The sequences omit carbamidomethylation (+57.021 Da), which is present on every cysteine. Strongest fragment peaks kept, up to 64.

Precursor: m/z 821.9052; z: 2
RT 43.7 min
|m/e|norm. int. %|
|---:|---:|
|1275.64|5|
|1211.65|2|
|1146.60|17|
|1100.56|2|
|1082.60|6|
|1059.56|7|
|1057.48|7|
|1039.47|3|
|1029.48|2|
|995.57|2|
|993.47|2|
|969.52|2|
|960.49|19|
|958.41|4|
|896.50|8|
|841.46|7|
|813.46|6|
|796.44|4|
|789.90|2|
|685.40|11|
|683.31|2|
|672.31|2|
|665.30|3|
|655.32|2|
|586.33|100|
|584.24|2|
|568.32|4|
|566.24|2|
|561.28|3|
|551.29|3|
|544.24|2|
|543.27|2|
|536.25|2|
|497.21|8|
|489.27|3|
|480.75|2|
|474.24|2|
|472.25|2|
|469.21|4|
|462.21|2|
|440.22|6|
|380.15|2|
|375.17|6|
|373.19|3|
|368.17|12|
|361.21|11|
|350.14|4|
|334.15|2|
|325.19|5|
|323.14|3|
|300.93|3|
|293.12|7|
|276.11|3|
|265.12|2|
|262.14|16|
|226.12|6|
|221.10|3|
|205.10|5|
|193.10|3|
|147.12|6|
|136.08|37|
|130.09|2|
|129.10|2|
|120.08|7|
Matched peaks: y1 +K 147.12, y2 +D 262.14, y3 +V 361.21, y4 +Q 489.27, y5 +P 586.33, y6 +V 685.40, y7 +Q 813.46, y8 +M(+15.99) 960.49, y8++ 480.75, y9 +V 1059.56, y10 +S 1146.60, y11 +E 1275.64, b2 +FG 205.10, b3 +Y 368.17, b4 +E 497.21, b5 +S 584.24, b6 +V 683.31, b8 +M(+15.99)Q 958.41, b9 +V 1057.48, y1-H2O 129.10, y1-NH3 130.09, y4-NH3 472.25, y5-H2O 568.32, y7-NH3 796.44, y8-CH4SO 896.50, y9-CH4SO 995.57, y10-CH4SO 1082.60, y11-CH4SO 1211.65, b5-H2O 566.24, b6-H2O 665.30, b9-H2O 1039.47, a4 469.21, a6 655.32, a9 1029.48, internal-GY-CO 193.10, internal-GY 221.10, internal-PQ 226.12, internal-YE-CO 265.12, internal-M(+15.99)Q 276.11, internal-YE 293.12, internal-QVP 325.19, internal-SVM(+15.99) 334.15, internal-GYE 350.14, internal-VM(+15.99)Q 375.17, internal-YES 380.15, internal-PQVD 440.22, internal-SVM(+15.99)Q 462.21, internal-VM(+15.99)QV 474.24, imm. F 120.08, imm. Y 136.08
Likeliest peptide: FGYESVM(+15.99)QVPQVDK
Confidence: 0.99
Modified residues: oxidation on M7; Molecular formula: C73H111N17O24S; Calculated mass: 1641.7709 Da; Matched intensity: 91%; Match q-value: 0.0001; From protein: Large ribosomal subunit protein uL5 (rplE, A0A1D2KUG4); Protein positions: 20-33; Species: Brochothrix thermosphacta; Order not shown by the fragments: F1-G2

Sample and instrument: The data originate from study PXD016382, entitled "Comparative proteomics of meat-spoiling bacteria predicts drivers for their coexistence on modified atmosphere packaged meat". Recorded for this sample: material: bacterial cells; medium: meat simulation medium; time: exponential growth phase. Protease for the digest: trypsin. The instrument was Q Exactive HF-X, and the fragmentation method was HCD.